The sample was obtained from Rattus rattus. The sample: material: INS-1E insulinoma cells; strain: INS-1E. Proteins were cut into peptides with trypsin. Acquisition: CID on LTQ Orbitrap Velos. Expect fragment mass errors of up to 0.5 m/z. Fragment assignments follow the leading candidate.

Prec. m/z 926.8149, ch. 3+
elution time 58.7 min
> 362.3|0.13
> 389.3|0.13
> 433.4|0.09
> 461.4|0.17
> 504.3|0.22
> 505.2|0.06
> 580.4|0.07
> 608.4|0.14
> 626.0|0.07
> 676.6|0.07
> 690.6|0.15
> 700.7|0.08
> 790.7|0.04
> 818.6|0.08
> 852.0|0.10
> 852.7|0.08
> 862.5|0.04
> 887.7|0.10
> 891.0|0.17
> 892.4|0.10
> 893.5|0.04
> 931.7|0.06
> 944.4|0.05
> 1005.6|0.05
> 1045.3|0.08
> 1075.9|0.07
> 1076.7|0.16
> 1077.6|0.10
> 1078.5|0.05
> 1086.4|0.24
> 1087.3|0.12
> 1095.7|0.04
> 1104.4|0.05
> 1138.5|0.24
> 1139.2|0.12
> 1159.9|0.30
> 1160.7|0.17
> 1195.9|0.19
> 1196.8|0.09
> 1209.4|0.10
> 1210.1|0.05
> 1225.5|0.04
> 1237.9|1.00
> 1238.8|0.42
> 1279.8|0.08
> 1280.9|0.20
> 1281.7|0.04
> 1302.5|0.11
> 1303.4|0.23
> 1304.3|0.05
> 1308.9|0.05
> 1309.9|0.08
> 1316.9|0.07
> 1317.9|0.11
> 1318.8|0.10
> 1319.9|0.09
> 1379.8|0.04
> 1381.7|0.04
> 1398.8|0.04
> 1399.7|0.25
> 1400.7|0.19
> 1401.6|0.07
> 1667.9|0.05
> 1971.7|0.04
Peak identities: 1159.9 (y19++), 1399.7 (y12+), 1138.5 (b17++), 1086.4 (y18++), 504.3 (y4+), 1400.7 (y12+ iso1), 1195.9 (b18++), 461.4 (b2+), 1076.7 (b7-H2O+ or y9+), 690.6 (b9++), 608.4 (b3+), 362.3 (b1+), 389.3 (y3+), 1302.5 (y11+ or b20++), 1209.4 (y20++), 852.0 (b12++), 892.4 (y7+), 887.7 (b13++), 433.4 (a2+), 700.7 (y12++), 1045.3 (b15++), 818.6 (b5+), 626.0 (b8++), 580.4 (a3+), 505.2 (y4+ iso1), 931.7 (b6+), 944.4 (b14++), 1005.6 (y8+), 1667.9 (y14-NH3+), 790.7 (a5+), 893.5 (y7+ iso1), 1379.8 (b9+), 1381.7 (y12-H2O+)
What it could be:
#1 (+304.21)-GVFPLLYREPPEAIW(+15.99)ADDVDR	90%
Modified residues: an iTRAQ 8-plex tag on the N-terminus and oxidation on W15; Precursor mass error: -3.7 ppm; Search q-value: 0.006